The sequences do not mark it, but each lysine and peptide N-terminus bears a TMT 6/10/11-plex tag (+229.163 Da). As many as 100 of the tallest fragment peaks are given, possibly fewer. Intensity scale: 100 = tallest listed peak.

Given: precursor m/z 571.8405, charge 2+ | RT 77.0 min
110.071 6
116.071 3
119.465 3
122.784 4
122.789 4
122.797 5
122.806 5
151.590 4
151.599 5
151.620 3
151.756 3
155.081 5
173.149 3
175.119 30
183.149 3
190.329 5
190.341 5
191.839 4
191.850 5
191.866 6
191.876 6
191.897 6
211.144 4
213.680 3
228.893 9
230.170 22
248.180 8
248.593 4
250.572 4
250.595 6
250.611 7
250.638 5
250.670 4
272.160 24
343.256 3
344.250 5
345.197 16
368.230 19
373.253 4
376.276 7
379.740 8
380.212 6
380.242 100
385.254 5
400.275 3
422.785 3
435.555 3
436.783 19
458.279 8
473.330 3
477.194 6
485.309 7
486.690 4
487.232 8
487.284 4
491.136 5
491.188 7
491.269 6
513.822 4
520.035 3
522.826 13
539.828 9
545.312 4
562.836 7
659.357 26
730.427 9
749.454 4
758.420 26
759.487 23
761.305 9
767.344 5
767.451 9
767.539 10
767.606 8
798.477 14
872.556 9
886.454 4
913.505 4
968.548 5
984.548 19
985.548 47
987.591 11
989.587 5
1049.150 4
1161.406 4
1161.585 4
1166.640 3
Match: DLSNVPLR
P(correct): 98%
Close rivals: none found
Elemental formula: C47[13C]4H88N13[15N]O15
Theoretical neutral mass: 1141.6658 Da
Explained intensity: 24%
Bonds covered: 6 of 7
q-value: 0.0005
Precursor neutral mass: 1141.666 Da
Order taken from the database: P6-L7
Annotation: y1 (175.119), whole tag (230.170), b1 (345.197), y3-NH3 (368.230), y3 (385.254), b2 (458.279), b3 (545.312), parent-H2O++ (562.836), b4 (659.357), a5 (730.427), b5 (758.420), y7 (798.477), b7 (968.548)

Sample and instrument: Sample from Lacticaseibacillus rhamnosus. Recorded for this sample: strain: BS-Pro-8 (KCTC 15876BP); material: bacterial vesicles (extracellular vesicles and cell-derived vesicles, pooled); method: TMT 6-plex, nano-LC C18, Orbitrap Exploris 480; tmt channels: extracellular vesicles and cell-derived vesicles. The protease here was trypsin. The spectra were recorded with HCD fragmentation.